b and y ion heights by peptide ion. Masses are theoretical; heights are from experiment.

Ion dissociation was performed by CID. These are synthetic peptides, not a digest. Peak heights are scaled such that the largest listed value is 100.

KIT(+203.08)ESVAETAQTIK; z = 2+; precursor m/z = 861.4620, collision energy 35
242.19; 2 <b2> / 260.20; 3 <y2> / 361.24; 28 <y3> / 431.24; 2 <y8^2> / 466.75; 2 <b7^2> / 480.77; 5 <y9^2> / 489.30; 21 <y4> / 524.29; 2 <y10^2> / 531.27; 2 <b8^2> / 560.34; 44 <y5>
581.80; 7 <b9^2> / 588.81; 2 <y11^2> / 617.31; 10 <b10^2> / 661.39; 84 <y6> / 675.36; 9 <b4> / 681.34; 1 <b11^2> / 731.87; 12 <b12^2> / 740.87; 8 <y12^2> / 762.39; 9 <b5> / 788.41; 3 <b13^2>
790.43; 76 <y7> / 797.41; 15 <y13^2> / 932.49; 4 <b7> / 960.54; 56 <y9> / 1047.57; 100 <y10> / 1061.54; 16 <b8> / 1162.58; 4 <b9> / 1176.61; 44 <y11> / 1233.62; 5 <b10> / 1361.68; 10 <b11>
1462.73; 8 <b12> / 1480.74; 25 <y12> / 1575.81; 15 <b13> / 1593.82; 9 <y13>

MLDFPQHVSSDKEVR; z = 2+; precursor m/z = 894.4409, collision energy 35
274.19; 8 <y2> / 360.16; 8 <b3> / 403.23; 2 <y3> / 507.23; 1 <b4> / 528.78; 4 <y9^2> / 531.32; 25 <y4> / 592.80; 2 <y10^2> / 641.33; 43 <y11^2> / 646.35; 3 <y5> / 714.87; 100 <y12^2>
732.34; 2 <b6> / 733.38; 7 <y6> / 772.38; 15 <y13^2> / 820.42; 37 <y7> / 828.92; 2 <y14^2> / 869.40; 7 <b7> / 919.48; 16 <y8> / 968.47; 16 <b8> / 1055.50; 3 <b9> / 1056.54; 23 <y9>
1184.60; 4 <y10> / 1257.56; 16 <b11> / 1281.65; 27 <y11> / 1385.65; 1 <b12> / 1514.69; 4 <b13> / 1543.75; 1 <y13> / 1613.76; 3 <b14>

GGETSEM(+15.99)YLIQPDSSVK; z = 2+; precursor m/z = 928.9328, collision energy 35
420.25; 7 <y4> / 535.27; 1 <y5> / 632.33; 100 <y6> / 708.25; 3 <b7> / 760.38; 64 <y7> / 807.39; 3 <y14^2> / 871.31; 9 <b8> / 871.91; 4 <y15^2> / 873.47; 34 <y8> / 900.42; 2 <y16^2>
984.40; 16 <b9> / 986.55; 15 <y9> / 1097.48; 54 <b10> / 1149.61; 10 <y10> / 1225.54; 54 <b11> / 1296.65; 8 <y11> / 1425.69; 3 <y12> / 1437.62; 3 <b13> / 1512.73; 3 <y13> / 1524.65; 2 <b14>
1710.75; 3 <b16>

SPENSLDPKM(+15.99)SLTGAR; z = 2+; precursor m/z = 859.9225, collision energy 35
314.13; 1 <b3> / 404.23; 2 <y4> / 428.18; 2 <b4> / 440.24; 6 <y8^2> / 488.77; 2 <y9^2> / 515.21; 6 <b5> / 604.34; 3 <y6> / 628.29; 3 <b6> / 646.34; 3 <y12^2> / 703.36; 11 <y13^2>
708.84; 2 <b13^2> / 737.35; 1 <b14^2> / 743.32; 67 <b7> / 751.38; 5 <y7> / 767.88; 10 <y14^2> / 772.87; 6 <b15^2> / 816.41; 5 <y15^2> / 968.47; 1 <b9> / 976.52; 100 <y9> / 1091.55; 11 <y10>
1204.64; 5 <y11> / 1291.67; 2 <y12> / 1405.71; 1 <y13> / 1544.73; 1 <b15>

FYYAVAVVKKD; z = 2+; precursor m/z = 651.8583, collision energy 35
262.14; 19 <y2> / 311.14; 26 <b2> / 330.21; 2 <y6^2> / 379.74; 2 <y7^2> / 390.23; 18 <y3> / 415.26; 5 <y8^2> / 474.20; 28 <b3> / 489.30; 23 <y4> / 496.79; 55 <y9^2> / 521.29; 9 <b9^2>
545.24; 32 <b4> / 578.32; 22 <y10^2> / 585.34; 100 <b10^2> / 588.37; 30 <y5> / 644.31; 12 <b5> / 659.41; 30 <y6> / 715.34; 26 <b6> / 758.48; 39 <y7> / 814.41; 34 <b7> / 829.51; 51 <y8>
913.48; 29 <b8> / 992.58; 60 <y9> / 1041.58; 14 <b9> / 1155.64; 3 <y10> / 1169.67; 1 <b10>

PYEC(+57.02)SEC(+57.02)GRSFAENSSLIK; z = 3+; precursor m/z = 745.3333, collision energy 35
261.12; 4 <b2> / 390.17; 4 <b3> / 460.31; 1 <y4> / 547.34; 1 <y5> / 550.20; 2 <b4> / 570.22; 4 <b9^2> / 613.73; 2 <b10^2> / 626.34; 1 <y11^2> / 637.23; 2 <b5> / 654.85; 5 <y12^2>
661.39; 3 <y6> / 687.27; 4 <b11^2> / 722.78; 5 <b12^2> / 734.86; 10 <y13^2> / 766.27; 2 <b6> / 787.31; 4 <b13^2> / 790.43; 4 <y7> / 799.39; 8 <y14^2> / 842.90; 15 <y15^2> / 844.33; 4 <b14^2>
861.47; 6 <y8> / 887.84; 2 <b15^2> / 922.92; 49 <y16^2> / 926.30; 1 <b7> / 931.36; 3 <b16^2> / 987.90; 100 <b17^2> / 1008.54; 2 <y9> / 1044.44; 4 <b18^2> / 1068.97; 38 <y18^2> / 1095.57; 3 <y10>

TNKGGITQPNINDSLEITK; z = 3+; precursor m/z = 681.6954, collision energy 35
248.16; 2 <y2> / 336.69; 1 <b7^2> / 344.19; 2 <b3> / 361.24; 3 <y3> / 401.21; 5 <b4> / 490.29; 3 <y4> / 506.26; 5 <b10^2> / 516.78; 3 <y9^2> / 562.81; 13 <b11^2> / 571.32; 9 <b6>
573.80; 2 <y10^2> / 603.37; 3 <y5> / 619.83; 5 <b12^2> / 622.33; 100 <y11^2> / 672.37; 9 <b7> / 690.40; 3 <y6> / 736.88; 2 <y13^2> / 777.40; 2 <b15^2> / 800.43; 42 <b8> / 805.43; 6 <y7>
841.92; 5 <b16^2> / 850.45; 5 <y16^2> / 898.46; 3 <b17^2> / 914.49; 1 <y17^2> / 919.47; 20 <y8> / 948.99; 2 <b18^2> / 1011.52; 1 <b10> / 1032.56; 4 <y9> / 1146.60; 1 <y10> / 1243.65; 8 <y11>